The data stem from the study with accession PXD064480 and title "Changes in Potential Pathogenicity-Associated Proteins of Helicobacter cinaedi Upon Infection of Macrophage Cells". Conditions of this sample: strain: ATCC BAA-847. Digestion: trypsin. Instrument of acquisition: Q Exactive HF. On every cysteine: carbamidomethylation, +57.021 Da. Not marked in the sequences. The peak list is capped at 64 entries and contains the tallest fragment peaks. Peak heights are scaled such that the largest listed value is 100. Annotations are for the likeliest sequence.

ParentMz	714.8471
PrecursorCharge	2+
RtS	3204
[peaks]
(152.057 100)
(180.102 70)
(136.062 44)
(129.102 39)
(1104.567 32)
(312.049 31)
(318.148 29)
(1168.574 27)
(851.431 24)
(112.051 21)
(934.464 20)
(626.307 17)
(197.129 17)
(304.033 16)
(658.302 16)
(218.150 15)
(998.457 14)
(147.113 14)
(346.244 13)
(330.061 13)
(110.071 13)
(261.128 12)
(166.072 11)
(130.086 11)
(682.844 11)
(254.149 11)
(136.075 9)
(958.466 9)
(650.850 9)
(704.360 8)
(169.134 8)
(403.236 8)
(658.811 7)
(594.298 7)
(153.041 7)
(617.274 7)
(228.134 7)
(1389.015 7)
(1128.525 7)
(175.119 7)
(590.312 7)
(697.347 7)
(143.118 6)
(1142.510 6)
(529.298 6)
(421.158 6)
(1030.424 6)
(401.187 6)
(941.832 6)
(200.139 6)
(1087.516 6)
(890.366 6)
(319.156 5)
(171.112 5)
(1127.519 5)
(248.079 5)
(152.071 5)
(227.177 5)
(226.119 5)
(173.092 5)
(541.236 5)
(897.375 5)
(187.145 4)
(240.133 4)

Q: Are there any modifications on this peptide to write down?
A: Yes. Present: oxidation on M2 and oxidation on M5.

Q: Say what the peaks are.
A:
y1 +K: 147.113
y2 +A: 218.150
y3 +K: 346.244
y5 +ED: 590.312
y6 +N: 704.360
y7 +F: 851.431
y8 +M[+15.9949]: 998.457
y10 +GL: 1168.574
y11^2 +M[+15.9949]: 658.302
b2 +IM[+15.9949]: 261.128
b3 +G: 318.148
y1-18: 129.102
y1-17: 130.086
y2-18: 200.139
y8-64: 934.464
y10-64: 1104.567
y11-64^2: 626.307
b2-64: 197.129
b3-64: 254.149
precursor-64^2: 682.844

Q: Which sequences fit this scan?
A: IM[+15.9949]GLM[+15.9949]FNEDKAK
Confidence in the match: firm

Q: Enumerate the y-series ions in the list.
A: y1, y2, y3, y5, y6, y7, y8, y10 and y11.

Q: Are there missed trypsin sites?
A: 1: after K10.